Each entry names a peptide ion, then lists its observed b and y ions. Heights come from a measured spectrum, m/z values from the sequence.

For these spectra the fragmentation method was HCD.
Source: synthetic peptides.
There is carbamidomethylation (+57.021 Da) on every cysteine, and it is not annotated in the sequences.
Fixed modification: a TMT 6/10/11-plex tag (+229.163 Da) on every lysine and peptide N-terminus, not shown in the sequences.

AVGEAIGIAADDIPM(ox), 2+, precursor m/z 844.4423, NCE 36
<peaks>
* 166.053 -> 19 "y1",
* 263.106 -> 100 "y2",
* 301.207 -> 7 "b1",
* 376.190 -> 1 "y3",
* 400.276 -> 7 "b2",
* 457.297 -> 2 "b3",
* 586.340 -> 10 "b4",
* 657.377 -> 18 "b5",
* 770.461 -> 17 "b6",
* 827.482 -> 24 "b7",
* 940.567 -> 10 "b8",
* 1011.604 -> 6 "b9",
* 1082.641 -> 2 "b10",
* 1197.668 -> 3 "b11",
* 1312.695 -> 13 "b12",
* 1425.779 -> 1 "b13"
</peaks>

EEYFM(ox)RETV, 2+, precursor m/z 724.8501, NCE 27
<peaks>
* 219.134 -> 32 "y2",
* 348.177 -> 6 "y3",
* 359.213 -> 68 "b1",
* 488.255 -> 90 "b2",
* 504.278 -> 19 "y4",
* 551.265 -> 71 "b6^2+",
* 615.787 -> 77 "b7^2+",
* 651.319 -> 39 "b3",
* 666.311 -> 100 "b8^2+",
* 798.387 -> 45 "b4",
* 945.423 -> 16 "b5",
* 1090.487 -> 19 "y8",
* 1230.566 -> 13 "b7"
</peaks>

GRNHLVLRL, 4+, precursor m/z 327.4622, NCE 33
<peaks>
* 222.150 -> 25 "b2^2+",
* 232.136 -> 5 "b4^3+",
* 279.172 -> 54 "b3^2+",
* 287.192 -> 2 "b1",
* 288.203 -> 57 "y2",
* 347.701 -> 100 "b4^2+",
* 401.287 -> 62 "y3",
* 404.243 -> 12 "b5^2+",
* 443.293 -> 4 "b2",
* 453.777 -> 2 "b6^2+",
* 500.355 -> 54 "y4",
* 557.336 -> 14 "b3",
* 613.440 -> 5 "y5",
* 694.395 -> 4 "b4"
</peaks>